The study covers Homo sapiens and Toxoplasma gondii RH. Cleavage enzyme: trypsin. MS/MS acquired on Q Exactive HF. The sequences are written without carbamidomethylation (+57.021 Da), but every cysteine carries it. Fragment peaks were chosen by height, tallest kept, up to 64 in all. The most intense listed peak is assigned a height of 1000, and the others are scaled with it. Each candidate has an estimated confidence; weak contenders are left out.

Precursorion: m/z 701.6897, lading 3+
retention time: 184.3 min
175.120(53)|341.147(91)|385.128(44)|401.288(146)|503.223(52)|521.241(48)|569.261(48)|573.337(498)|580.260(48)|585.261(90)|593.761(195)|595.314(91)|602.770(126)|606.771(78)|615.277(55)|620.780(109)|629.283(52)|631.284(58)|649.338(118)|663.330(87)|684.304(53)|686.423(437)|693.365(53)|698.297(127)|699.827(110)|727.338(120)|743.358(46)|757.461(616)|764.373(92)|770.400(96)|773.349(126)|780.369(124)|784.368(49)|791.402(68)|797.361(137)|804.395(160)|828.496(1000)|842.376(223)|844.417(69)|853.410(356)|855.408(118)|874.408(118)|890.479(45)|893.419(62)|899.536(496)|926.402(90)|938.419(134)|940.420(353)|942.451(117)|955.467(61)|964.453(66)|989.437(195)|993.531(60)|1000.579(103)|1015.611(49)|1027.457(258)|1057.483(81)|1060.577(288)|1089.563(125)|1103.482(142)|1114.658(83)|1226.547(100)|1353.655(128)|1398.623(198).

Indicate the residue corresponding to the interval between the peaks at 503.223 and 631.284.
Spacing 128.061 -> glutamine (Q), residue mass 128.059.

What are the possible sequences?
NKMEQAATDNTAAALGDLLR, near certain, 99%

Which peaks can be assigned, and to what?
828.496 y8+, 757.461 y7+, 573.337 y5+, 899.536 y9+, 686.423 y6+, 989.437 b9+, 593.761 b11-H2O++, 401.288 y3+, 1103.482 b10+, 602.770 b11++, 874.408 b8+, 1000.579 y10+, 631.284 b5+, 175.120 y1+, 684.304 b6-H2O+, 629.283 b12-H2O++, 503.223 b4+

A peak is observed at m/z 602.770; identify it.
What appears at m/z 602.770 is b11++, namely the first 11 residues (NKMEQAATDNT), charge 2+.

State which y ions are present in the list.
y1, y3, y5, y6, y7, y8, y9 and y10.

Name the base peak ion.
Ion: y8+. m/z: 828.496. Corresponds to the last 8 residues (AALGDLLR), charge 1+.

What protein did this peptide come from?
HEAT repeat-containing protein (BN1205_026320, B6KJ39, Toxoplasma gondii), residues 1102 to 1121.